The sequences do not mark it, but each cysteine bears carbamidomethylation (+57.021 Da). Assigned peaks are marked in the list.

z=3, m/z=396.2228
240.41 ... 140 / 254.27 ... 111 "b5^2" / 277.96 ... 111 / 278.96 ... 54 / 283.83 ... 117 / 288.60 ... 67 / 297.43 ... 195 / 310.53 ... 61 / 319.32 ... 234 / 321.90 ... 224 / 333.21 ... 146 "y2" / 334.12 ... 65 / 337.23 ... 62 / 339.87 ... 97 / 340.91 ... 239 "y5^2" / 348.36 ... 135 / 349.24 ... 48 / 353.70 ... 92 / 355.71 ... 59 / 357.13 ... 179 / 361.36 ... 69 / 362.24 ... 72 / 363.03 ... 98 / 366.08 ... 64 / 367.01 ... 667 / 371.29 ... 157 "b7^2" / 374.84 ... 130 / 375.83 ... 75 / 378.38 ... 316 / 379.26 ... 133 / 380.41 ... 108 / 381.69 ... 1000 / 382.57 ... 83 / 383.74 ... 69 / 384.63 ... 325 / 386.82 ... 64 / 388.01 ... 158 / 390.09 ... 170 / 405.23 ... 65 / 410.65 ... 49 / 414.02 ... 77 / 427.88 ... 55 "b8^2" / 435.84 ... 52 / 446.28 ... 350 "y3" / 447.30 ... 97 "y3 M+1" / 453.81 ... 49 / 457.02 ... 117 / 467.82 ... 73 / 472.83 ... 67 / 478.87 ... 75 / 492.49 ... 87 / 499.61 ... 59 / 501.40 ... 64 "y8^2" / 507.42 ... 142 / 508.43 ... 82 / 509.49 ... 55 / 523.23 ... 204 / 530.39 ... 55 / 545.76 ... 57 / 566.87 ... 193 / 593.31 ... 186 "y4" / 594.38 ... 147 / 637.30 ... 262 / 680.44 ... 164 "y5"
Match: GQHLASFLWK
Reliability: high, 95%
PTMs: none | Theoretical neutral mass: 1185.6295 Da | Precursor mass error: +14.4 ppm | Intensity explained: 17% | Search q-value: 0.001

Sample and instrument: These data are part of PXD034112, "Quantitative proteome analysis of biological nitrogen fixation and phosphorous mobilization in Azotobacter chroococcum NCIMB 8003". Conditions of this sample: organism: Azotobacter chroococcum; strain: NCIMB 8003; material: cells. Proteins were proteolysed with trypsin. The measurements used Orbitrap Fusion as the mass spectrometer and CID for fragmentation. Fragment masses are of low resolution, good to about 0.5 m/z.